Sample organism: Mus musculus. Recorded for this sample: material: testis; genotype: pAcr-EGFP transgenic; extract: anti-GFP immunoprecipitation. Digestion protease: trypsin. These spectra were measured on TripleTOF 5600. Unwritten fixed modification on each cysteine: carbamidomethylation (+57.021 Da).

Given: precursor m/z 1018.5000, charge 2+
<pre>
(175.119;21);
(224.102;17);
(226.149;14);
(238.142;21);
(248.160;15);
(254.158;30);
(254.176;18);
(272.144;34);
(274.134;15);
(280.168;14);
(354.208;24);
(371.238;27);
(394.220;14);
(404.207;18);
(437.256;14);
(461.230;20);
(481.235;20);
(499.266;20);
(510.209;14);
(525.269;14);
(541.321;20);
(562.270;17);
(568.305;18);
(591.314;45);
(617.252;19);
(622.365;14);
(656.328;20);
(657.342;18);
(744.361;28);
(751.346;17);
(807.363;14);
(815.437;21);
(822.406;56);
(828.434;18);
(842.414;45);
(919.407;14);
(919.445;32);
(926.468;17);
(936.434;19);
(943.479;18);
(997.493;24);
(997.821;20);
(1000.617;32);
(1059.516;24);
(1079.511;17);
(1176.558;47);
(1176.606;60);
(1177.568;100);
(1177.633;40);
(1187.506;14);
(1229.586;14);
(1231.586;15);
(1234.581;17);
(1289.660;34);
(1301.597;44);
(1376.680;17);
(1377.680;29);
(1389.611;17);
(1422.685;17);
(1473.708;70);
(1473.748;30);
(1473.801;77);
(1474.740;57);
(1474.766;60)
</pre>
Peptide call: LGM(ox)TGSPSLPSAVACGYPVR (almost certain)
Modifications: oxidation on M3
Elemental formula: C87H142N24O28S2
Precursor mass error: -0.6 ppm
Protein: Predicted gene, 56924 (Gm56924, A0A8V5KY98)
Location: 88-107
Protein's organism: Mus musculus
Neutral mass: 2034.985 Da
Residues the ladder does not order: L1-S6, S11-V13, G16-Y17, P18-V19
Assigned peaks: {"175.12": "y1", "354.21": "y3-NH3", "371.24": "y3", "591.31": "y5", "751.35": "y6", "822.41": "y7", "842.41": "b9-H2O", "1079.51": "y10", "1176.61": "y11", "1289.66": "y12", "1376.68": "y13", "1473.75": "y14"}